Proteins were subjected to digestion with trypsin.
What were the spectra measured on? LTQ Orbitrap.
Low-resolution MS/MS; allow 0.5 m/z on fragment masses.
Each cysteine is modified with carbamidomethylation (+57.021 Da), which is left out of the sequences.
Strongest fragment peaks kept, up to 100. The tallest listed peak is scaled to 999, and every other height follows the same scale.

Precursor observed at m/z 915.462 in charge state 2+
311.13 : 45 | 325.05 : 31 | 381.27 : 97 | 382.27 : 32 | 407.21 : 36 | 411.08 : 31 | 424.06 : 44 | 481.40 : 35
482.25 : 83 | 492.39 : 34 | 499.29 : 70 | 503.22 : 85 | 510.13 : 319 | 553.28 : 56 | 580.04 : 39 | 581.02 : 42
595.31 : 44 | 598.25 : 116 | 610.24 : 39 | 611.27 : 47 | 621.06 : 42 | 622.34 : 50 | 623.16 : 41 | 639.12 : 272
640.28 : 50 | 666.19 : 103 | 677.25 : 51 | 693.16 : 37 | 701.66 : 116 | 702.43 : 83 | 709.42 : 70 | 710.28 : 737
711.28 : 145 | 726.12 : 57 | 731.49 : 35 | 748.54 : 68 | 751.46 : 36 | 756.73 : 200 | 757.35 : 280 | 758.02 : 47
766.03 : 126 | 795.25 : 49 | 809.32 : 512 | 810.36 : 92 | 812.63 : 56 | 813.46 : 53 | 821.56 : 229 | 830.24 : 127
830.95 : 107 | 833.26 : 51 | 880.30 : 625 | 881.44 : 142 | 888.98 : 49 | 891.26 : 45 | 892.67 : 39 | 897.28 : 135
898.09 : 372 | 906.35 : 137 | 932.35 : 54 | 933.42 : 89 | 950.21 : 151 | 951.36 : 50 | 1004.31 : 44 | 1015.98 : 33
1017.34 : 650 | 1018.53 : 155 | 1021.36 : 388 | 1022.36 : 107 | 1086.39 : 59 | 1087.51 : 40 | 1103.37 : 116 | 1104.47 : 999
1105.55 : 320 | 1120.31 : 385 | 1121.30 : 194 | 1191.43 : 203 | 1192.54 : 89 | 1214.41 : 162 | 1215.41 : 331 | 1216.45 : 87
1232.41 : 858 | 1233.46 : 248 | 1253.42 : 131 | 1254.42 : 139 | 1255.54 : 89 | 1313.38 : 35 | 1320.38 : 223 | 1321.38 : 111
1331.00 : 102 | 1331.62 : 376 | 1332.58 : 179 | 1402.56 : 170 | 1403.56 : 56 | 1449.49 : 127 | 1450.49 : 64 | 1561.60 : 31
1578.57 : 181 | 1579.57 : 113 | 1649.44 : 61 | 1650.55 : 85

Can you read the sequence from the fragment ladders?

The neutral mass calculated from the precursor m/z 915.462 and charge 2+ is 1828.909 Da.

The y series is read from the C-terminus and starts from water plus a proton (19.018):
y? 381.27: +362.25 = unidentified residues
y? 510.13: +128.86 = E
y? 639.12: +128.99 = E
y? 710.28: +71.16 = A
y? 809.32: +99.04 = V
y? 880.30: +70.98 = A
y? 1017.34: +137.04 = H
y? 1104.47: +87.13 = S
y? 1232.41: +127.94 = K/Q
y? 1331.62: +99.21 = V
y? 1402.56: +70.94 = A
From the last y ion to the whole peptide (MH+): 427.36 = unidentified residues

b series read N-terminus first; origin at a proton (1.007):
b? 598.25: +597.24 = unidentified residues
b? 726.12: +127.87 = K/Q
b? 950.21: +224.09 = a gap that could be H + S
b? 1021.36: +71.15 = A
b? 1120.31: +98.95 = V
b? 1191.43: +71.12 = A
b? 1320.38: +128.95 = E
b? 1449.49: +129.11 = E
b? 1578.57: +129.08 = E
Step from the final b ion to the whole peptide (MH+ - H2O): 233.34 = unidentified residues

These singly charged ions give only part of the sequence: {427.36}AV(K/Q)SHAVAEEE{233.34}.

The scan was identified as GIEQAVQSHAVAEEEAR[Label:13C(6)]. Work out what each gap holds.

427.36: GIEQ, 427.207 by calculation
233.34: AR[Label:13C(6)], 233.158 by calculation
Whole peptide: calculated 1828.901 Da, measured 1828.909.

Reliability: 0.99
Peaks accounted for:
- 381.27: y(3)
- 382.27: y(3) M+1
- 411.08: b(4)-17
- 510.13: y(4)
- 581.02: b(6)-17
- 598.25: b(6)
- 621.06: y(5)-18
- 639.12: y(5)
- 640.28: y(5) M+1
- 666.19: y(12)(2+)
- 693.16: y(6)-17
- 701.66: y(13)(2+)
- 710.28: y(6)
- 711.28: y(6) M+1
- 726.12: b(7)
- 756.73: y(14)-18(2+)
- 766.03: y(14)(2+)
- 795.25: b(8)-18
- 809.32: y(7)
- 810.36: y(7) M+1
- 830.24: y(15)(2+)
- 880.30: y(8)
- 881.44: y(8) M+1
- 906.35: prec-18(2+)
- 932.35: b(9)-18
- 950.21: b(9)
- 951.36: b(9) M+1
- 1004.31: b(10)-17
- 1017.34: y(9)
- 1018.53: y(9) M+1
- 1021.36: b(10)
- 1022.36: b(10) M+1
- 1086.39: y(10)-18
- 1087.51: y(10)-18 M+1
- 1103.37: b(11)-17
- 1104.47: y(10)
- 1105.55: y(10) M+1
- 1120.31: b(11)
- 1121.30: b(11) M+1
- 1191.43: b(12)
- 1192.54: b(12) M+1
- 1214.41: y(11)-18
- 1215.41: y(11)-17
- 1216.45: y(11)-17 M+1
- 1232.41: y(11)
- 1233.46: y(11) M+1
- 1320.38: b(13)
- 1321.38: b(13) M+1
- 1331.62: y(12)
- 1332.58: y(12) M+1
- 1402.56: y(13)
- 1403.56: y(13) M+1
- 1449.49: b(14)
- 1450.49: b(14) M+1
- 1561.60: b(15)-17
- 1578.57: b(15)
- 1579.57: b(15) M+1